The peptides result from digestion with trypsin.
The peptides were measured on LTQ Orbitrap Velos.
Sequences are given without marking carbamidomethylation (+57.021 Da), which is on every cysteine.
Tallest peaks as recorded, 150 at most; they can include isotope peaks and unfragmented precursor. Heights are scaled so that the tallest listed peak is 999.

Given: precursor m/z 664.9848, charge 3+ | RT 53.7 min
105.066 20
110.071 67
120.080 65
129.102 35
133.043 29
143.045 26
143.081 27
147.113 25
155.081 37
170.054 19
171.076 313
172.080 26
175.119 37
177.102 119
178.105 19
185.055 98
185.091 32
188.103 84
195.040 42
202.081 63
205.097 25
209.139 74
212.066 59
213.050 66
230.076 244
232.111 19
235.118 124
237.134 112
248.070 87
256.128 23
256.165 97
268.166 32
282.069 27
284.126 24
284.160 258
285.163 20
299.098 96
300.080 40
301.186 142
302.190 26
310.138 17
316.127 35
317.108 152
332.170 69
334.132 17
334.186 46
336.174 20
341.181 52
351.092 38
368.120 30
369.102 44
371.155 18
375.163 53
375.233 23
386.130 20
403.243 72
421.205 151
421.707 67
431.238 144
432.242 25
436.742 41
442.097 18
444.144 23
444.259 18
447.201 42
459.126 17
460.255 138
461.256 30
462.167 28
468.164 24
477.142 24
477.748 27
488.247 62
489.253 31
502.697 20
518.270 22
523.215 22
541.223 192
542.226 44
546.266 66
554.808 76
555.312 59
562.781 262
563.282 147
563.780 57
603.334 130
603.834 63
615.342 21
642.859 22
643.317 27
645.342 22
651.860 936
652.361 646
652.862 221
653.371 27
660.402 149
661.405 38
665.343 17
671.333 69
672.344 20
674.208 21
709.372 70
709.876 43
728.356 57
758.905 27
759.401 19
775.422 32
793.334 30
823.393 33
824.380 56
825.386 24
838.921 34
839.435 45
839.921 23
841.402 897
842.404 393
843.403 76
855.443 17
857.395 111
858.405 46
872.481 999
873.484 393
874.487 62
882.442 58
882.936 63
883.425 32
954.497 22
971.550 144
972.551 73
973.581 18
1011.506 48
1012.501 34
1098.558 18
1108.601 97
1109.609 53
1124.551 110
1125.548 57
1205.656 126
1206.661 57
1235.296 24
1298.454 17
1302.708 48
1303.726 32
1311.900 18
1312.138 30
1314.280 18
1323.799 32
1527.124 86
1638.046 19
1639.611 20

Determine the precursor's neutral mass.
Using (m/z − 1.00728) × 3, the mass is 1991.933 Da.

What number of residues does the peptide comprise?
It has 18 residues.

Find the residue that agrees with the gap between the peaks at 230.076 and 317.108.
Measured gap 87.032 versus residue mass 87.032: a match to serine (S).

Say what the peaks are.
175.12: y1+, 375.23: y3+, 660.40: y6+, 775.42: y7+, 872.48: y8+, 436.74: y8++, 971.55: y9+, 1108.60: y10+, 554.81: y10++, 1205.66: y11+, 603.33: y11++, 1302.71: y12+, 651.86: y12++, 709.37: y13++, 758.91: y14++, 838.92: y15++, 882.44: y16++, 230.08: b2+, 317.11: b3+, 477.14: b4+, 642.86: y12-H2O++, 212.07: b2-H2O+, 213.05: b2-NH3+, 299.10: b3-H2O+, 300.08: b3-NH3+, 459.13: b4-H2O+, 674.21: b6-NH3+, 502.70: b9-H2O++, 202.08: a2+, 209.14: HV-CO internal, 235.12: PH internal, 237.13: HV internal, 248.07: SC internal, 284.13: PN[Deamidated]A internal, 310.14: DPP internal, 332.17: PPH internal, 334.19: PHV internal, 431.24: PPHV internal, 447.20: DPPH internal, 462.17: SCVD internal, 546.27: PHVPN[Deamidated] internal, 643.32: PPHVPN[Deamidated] internal, 110.07: Imm-H, 133.04: Imm-C(cam), 432.24: PPHV internal M+1, 555.31: y10++ M+1, 603.83: y11++ M+1, 652.36: y12++ M+1, 652.86: y12++ M+2, 661.41: y6+ M+1, 709.88: y13++ M+1, 759.40: y14++ M+1, 873.48: y8+ M+1, 874.49: y8+ M+2, 882.94: y16++ M+1, 972.55: y9+ M+1, 1109.61: y10+ M+1, 1206.66: y11+ M+1

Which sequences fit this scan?
DNSCVDPPHVPN[Deamidated]ATIVTR
Estimated confidence: 0.99
Next best: none in contention